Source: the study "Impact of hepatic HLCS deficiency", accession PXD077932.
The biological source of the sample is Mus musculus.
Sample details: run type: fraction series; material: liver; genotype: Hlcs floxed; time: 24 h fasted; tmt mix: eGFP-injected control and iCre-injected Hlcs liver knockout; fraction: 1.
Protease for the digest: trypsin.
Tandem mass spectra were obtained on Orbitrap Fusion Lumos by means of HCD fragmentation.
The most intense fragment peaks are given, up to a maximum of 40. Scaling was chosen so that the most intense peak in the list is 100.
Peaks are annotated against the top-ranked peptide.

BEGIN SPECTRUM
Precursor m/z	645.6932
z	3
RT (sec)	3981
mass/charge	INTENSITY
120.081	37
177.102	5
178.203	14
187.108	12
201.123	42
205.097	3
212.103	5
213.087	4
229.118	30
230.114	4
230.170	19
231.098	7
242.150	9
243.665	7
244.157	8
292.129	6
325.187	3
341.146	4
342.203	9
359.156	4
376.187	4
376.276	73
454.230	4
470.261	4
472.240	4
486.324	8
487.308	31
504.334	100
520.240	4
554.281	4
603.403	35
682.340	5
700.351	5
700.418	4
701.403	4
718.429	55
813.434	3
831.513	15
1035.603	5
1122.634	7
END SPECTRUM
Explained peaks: {"120.081": "immonium F", "177.102": "int GF-CO", "201.123": "a2", "205.097": "int GF", "212.103": "int QT-H2O", "213.087": "int TE-H2O", "229.118": "b2", "230.114": "int QT", "230.170": "intact tag", "231.098": "int TE", "242.150": "int LQ", "244.157": "y2-NH3²⁺", "292.129": "int SGF", "341.146": "int QTE-H2O", "342.203": "b3", "359.156": "int QTE", "376.187": "int FLD", "376.276": "y1", "470.261": "b4", "472.240": "int LQTE", "486.324": "y2-H2O", "487.308": "y2-NH3", "504.334": "y2", "554.281": "b5-NH3", "603.403": "y3", "682.340": "b6-H2O", "700.351": "b6", "700.418": "y4-H2O", "701.403": "y4-NH3", "718.429": "y4", "813.434": "b7", "831.513": "y5", "1035.603": "y7", "1122.634": "y8"}
Likeliest peptide: DLLQTELSGFLDVQK[TMT6plex] (prob. 99%)
Modifications: a TMT 6/10/11-plex tag on K15; Formula: C84[13C]4H144N19[15N]O28; Mass error: +0.7 ppm; Bonds covered: 11 of 14; Protein match: Protein S100-A1 (S100a1, P56565); Taxon: Mus musculus